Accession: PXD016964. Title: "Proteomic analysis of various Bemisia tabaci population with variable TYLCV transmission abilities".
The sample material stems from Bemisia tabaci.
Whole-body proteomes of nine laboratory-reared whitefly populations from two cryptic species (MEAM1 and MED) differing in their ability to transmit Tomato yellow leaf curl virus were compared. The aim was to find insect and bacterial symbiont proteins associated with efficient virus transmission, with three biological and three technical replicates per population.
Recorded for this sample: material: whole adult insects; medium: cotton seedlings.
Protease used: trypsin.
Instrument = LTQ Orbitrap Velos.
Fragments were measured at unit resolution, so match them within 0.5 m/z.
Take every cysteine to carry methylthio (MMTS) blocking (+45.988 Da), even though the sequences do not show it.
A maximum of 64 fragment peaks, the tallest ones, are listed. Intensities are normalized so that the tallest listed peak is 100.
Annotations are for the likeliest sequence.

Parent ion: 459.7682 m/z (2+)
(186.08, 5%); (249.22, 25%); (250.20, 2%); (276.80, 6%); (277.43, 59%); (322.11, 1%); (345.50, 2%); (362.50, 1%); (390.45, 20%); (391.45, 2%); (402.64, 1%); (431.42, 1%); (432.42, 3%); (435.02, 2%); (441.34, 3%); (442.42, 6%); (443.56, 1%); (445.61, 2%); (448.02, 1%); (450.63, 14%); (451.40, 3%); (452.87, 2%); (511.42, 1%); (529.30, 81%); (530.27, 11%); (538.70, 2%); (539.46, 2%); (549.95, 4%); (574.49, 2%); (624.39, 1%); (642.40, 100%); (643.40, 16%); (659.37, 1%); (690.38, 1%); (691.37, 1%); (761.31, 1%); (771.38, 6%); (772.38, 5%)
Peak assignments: {"y4+": 432.42, "y5+ +P": 529.30, "y6+ +I": 642.40, "y7+ +E": 771.38, "b2+ +FE": 277.43, "b3+ +I": 390.45, "a2+": 249.22, "parent-H2O++": 450.63, "b3+ isotope": 391.45, "y5+ isotope": 530.27, "y6+ isotope": 643.40}
Peptide call: FEIPTAIK, 99%
Mass error: -0.4 ppm
Explained intensity: 85%
Cleavages seen: 4 of 7
Observed mass: 917.522 Da
Stretches of unproven order: T5-K8